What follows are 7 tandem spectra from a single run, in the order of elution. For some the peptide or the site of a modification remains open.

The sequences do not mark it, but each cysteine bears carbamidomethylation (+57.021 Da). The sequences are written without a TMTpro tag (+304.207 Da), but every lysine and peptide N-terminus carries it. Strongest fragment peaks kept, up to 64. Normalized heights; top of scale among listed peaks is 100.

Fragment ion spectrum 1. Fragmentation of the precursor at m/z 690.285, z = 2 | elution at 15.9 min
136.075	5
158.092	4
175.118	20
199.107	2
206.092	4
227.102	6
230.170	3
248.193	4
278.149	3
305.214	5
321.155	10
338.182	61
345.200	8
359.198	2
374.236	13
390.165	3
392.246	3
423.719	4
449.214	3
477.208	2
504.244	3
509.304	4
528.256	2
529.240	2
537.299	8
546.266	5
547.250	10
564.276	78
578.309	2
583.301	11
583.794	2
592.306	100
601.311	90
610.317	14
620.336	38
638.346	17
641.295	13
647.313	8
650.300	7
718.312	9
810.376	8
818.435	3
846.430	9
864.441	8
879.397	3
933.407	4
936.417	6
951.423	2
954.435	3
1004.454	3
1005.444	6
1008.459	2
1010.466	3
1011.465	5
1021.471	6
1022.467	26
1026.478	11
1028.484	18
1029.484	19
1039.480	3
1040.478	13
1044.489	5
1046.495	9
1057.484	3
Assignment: S[+79.9663]YT[+79.9663]PEYR
How sure: 99%
Other possibilities: n/a
Fragment annotation:
- 136.075: Y immonium
- 158.092: y1-NH3
- 175.118: y1
- 305.214: cleaved tag
- 321.155: y2-NH3
- 338.182: y2
- 390.165: PEY internal
- 449.214: y3-H2O
- 537.299: b2-H3PO4
- 546.266: y4-H2O
- 547.250: y4-NH3
- 564.276: y4
- 641.295: parent-H3PO4²⁺
- 647.313: y5-H3PO4
- 718.312: b3-H3PO4
- 810.376: y6-H3PO4

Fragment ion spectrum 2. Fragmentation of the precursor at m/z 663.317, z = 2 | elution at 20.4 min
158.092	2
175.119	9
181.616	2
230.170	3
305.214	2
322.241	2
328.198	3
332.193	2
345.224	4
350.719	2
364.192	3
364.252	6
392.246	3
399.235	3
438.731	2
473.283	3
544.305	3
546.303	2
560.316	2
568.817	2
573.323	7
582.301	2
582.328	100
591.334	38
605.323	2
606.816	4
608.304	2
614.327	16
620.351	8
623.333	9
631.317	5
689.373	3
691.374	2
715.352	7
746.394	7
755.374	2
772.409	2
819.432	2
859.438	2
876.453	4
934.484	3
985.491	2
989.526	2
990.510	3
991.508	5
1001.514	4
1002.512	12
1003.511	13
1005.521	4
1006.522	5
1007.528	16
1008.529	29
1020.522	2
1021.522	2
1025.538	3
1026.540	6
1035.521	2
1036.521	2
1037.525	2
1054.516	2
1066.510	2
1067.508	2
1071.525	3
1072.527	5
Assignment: SM[+15.9949]S[+79.9663]FQGIR
How sure: 90%
Other possibilities: n/a
Fragment annotation:
- 158.092: y1-NH3
- 175.119: y1
- 305.214: cleaved tag
- 328.198: y3-NH3
- 345.224: y3
- 364.252: a1
- 392.246: b1
- 473.283: y4
- 608.304: b3-H3PO4
- 614.327: parent-H3PO4²⁺
- 620.351: y5
- 631.317: parent-CH4SO²⁺
- 689.373: y6-H3PO4
- 755.374: b4-H3PO4

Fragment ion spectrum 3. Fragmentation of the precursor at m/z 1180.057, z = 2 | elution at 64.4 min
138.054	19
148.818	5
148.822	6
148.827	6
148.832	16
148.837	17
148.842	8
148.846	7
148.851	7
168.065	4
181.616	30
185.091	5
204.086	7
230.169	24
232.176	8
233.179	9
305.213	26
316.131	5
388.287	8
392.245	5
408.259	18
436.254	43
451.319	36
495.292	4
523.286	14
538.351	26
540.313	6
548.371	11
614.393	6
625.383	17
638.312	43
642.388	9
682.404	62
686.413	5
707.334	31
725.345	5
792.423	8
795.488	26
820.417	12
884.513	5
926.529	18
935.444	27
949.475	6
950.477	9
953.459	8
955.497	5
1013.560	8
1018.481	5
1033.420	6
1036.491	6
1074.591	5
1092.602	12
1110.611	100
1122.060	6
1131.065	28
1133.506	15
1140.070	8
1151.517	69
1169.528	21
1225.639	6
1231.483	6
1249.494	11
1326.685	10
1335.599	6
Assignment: MSDS[+79.9663]LDTDPSMLGSSK
How sure: 98%
Other possibilities: n/a
Fragment annotation:
- 185.091: PS internal
- 305.213: cleaved tag
- 316.131: PSM internal
- 408.259: a1
- 436.254: b1
- 451.319: y1
- 495.292: a2
- 523.286: b2
- 538.351: y2
- 625.383: y3
- 638.312: b3
- 682.404: y4
- 707.334: b4-H3PO4
- 795.488: y5
- 820.417: b5-H3PO4
- 926.529: y6
- 935.444: b6-H3PO4
- 1013.560: y7
- 1033.420: b6
- 1036.491: b7-H3PO4
- 1092.602: y8-H2O
- 1110.611: y8
- 1131.065: parent-H3PO4²⁺
- 1151.517: b8-H3PO4
- 1225.639: y9
- 1231.483: b8-H2O
- 1249.494: b8
- 1326.685: y10
- 1335.599: b10-H3PO4

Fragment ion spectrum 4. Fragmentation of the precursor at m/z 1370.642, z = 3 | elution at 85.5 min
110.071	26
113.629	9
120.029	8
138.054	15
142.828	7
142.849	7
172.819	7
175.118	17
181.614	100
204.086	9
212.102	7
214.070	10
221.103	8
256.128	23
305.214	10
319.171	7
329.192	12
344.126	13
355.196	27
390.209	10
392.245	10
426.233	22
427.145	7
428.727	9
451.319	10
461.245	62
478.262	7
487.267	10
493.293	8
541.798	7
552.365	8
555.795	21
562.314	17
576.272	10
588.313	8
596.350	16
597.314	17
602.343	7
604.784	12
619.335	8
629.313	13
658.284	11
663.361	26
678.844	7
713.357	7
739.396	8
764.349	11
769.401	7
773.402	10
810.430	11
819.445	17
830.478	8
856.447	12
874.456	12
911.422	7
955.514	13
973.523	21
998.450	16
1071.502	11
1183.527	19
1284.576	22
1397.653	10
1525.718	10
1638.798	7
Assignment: STS[+79.9663]TPNVHM[+15.9949]VSTTAPMDSNLIQLTGQSFSTDAAGSR
How sure: 95%
Other possibilities: n/a
Fragment annotation:
- 110.071: H immonium
- 175.118: y1
- 212.102: PN internal
- 305.214: cleaved tag
- 319.171: y3
- 344.126: PMD internal
- 390.209: y4
- 392.245: b1
- 461.245: y5
- 493.293: b2
- 555.795: b8-H3PO4²⁺
- 562.314: b3-H3PO4
- 576.272: y6
- 604.784: b8²⁺
- 629.313: b9-H3PO4²⁺
- 658.284: PMDSNL internal
- 663.361: b4-H3PO4
- 678.844: b10-H3PO4²⁺
- 764.349: y8
- 874.456: b6-H3PO4
- 911.422: y9
- 973.523: b7-H3PO4
- 998.450: y10
- 1071.502: b7
- 1183.527: y12
- 1284.576: y13
- 1397.653: y14
- 1525.718: y15
- 1638.798: y16

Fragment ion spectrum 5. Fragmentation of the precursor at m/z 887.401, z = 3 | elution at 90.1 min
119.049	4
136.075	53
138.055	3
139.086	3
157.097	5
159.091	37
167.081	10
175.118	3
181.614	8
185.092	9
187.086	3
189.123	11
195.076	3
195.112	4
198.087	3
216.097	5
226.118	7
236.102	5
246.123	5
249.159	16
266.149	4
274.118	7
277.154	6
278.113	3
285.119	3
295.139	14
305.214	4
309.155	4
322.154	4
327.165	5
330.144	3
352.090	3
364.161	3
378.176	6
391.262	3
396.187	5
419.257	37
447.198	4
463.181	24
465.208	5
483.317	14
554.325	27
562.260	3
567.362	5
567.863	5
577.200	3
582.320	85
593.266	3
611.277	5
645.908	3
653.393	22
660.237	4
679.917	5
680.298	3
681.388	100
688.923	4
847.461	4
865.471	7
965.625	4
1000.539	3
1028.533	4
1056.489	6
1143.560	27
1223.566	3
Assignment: NYVPSYDPSS[+79.9663]PQTSQSWYLG
How sure: 50%
Other possibilities: NYVPSYDPSSPQTSQS[+79.9663]WYLG (15%); NYVPSYDPSSPQTS[+79.9663]QSWYLG (10%); NYVPSYDPS[+79.9663]SPQTSQSWYLG (10%)
Fragment annotation (best match):
- 136.075: Y immonium
- 157.097: PS-CO internal
- 159.091: W immonium
- 167.081: PS-H2O internal
- 185.092: PS internal
- 189.123: y2
- 198.087: SQ-H2O internal
- 216.097: SQ internal
- 226.118: PQ internal
- 246.123: SW-CO internal
- 249.159: YL-CO internal
- 274.118: SW internal
- 277.154: YL internal
- 305.214: cleaved tag
- 309.155: PQT-H2O internal
- 327.165: PQT internal
- 352.090: PSS[+79.9663] internal
- 391.262: a1
- 419.257: b1
- 463.181: PSYD internal
- 554.325: a2
- 577.200: PSS[+79.9663]PQ internal
- 582.320: b2
- 653.393: a3
- 681.388: b3
- 847.461: b5-H2O
- 865.471: b5
- 1000.539: a6
- 1028.533: b6
- 1143.560: b7

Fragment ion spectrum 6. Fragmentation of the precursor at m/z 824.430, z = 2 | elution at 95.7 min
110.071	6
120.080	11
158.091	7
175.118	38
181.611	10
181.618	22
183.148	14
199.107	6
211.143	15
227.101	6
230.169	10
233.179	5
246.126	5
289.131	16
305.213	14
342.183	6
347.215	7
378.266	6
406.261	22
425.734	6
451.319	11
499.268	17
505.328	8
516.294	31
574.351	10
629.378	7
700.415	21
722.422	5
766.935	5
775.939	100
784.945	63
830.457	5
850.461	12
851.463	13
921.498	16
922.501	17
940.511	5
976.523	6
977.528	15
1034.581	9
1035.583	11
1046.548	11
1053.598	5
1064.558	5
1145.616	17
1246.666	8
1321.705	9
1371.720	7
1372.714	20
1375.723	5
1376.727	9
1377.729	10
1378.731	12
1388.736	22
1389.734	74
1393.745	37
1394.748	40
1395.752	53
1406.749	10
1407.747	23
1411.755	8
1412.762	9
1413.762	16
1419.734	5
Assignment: TVS[+79.9663]FEALPIMR
How sure: 99%
Other possibilities: n/a
Fragment annotation:
- 120.080: F immonium
- 158.091: y1-NH3
- 175.118: y1
- 289.131: y2-NH3
- 305.213: cleaved tag
- 342.183: PIM internal
- 378.266: a1
- 406.261: b1
- 499.268: y4-NH3
- 505.328: b2
- 516.294: y4
- 574.351: b3-H3PO4
- 629.378: y5
- 700.415: y6
- 850.461: b5-H3PO4
- 851.463: b5-H3PO4+i
- 921.498: b6-H3PO4
- 922.501: b6-H3PO4+i
- 976.523: y8
- 1034.581: b7-H3PO4
- 1035.583: b7-H3PO4+i

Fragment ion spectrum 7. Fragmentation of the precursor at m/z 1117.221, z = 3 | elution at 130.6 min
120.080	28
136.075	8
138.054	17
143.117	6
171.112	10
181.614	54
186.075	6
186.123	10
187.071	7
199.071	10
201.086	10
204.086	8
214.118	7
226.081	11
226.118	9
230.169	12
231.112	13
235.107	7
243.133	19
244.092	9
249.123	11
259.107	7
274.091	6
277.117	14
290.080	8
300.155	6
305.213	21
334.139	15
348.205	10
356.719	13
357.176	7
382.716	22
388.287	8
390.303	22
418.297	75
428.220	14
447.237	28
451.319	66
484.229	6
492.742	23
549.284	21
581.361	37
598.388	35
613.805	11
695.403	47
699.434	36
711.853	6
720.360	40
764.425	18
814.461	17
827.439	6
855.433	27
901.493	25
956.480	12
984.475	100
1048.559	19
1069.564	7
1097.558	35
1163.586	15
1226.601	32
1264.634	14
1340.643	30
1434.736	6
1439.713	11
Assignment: IYNCELENVAEFEGLTDFSDTFK
How sure: 99%
Other possibilities: n/a
Fragment annotation:
- 120.080: F immonium
- 136.075: Y immonium
- 143.117: VA-CO internal
- 171.112: VA internal
- 186.123: NV-CO internal
- 187.071: EG internal
- 201.086: AE internal
- 214.118: NV internal
- 226.081: EN-H2O internal
- 231.112: TF-H2O internal
- 235.107: FS internal
- 243.133: EL internal
- 244.092: EN internal
- 249.123: TF internal
- 259.107: EF-H2O internal
- 277.117: EF internal
- 290.080: CE internal
- 300.155: VAE internal
- 305.213: cleaved tag
- 334.139: FEG internal
- 357.176: LEN internal
- 390.303: a1
- 418.297: b1
- 451.319: y1
- 581.361: b2
- 598.388: y2
- 695.403: b3
- 699.434: y3
- 814.461: y4
- 827.439: a4
- 855.433: b4
- 901.493: y5
- 956.480: a5
- 984.475: b5
- 1048.559: y6
- 1069.564: a6
- 1097.558: b6
- 1163.586: y7
- 1226.601: b7
- 1264.634: y8
- 1340.643: b8
- 1434.736: y10
- 1439.713: b9

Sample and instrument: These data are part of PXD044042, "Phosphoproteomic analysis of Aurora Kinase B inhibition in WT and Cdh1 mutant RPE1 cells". The sample comes from Homo sapiens. Experimental condition: strain: RPE1; material: cells; tmt mix: wild type and Cdh1 mutant, barasertib and untreated. The peptides come from proteins digested with trypsin. Fragmentation by HCD; spectra measured on Orbitrap Eclipse.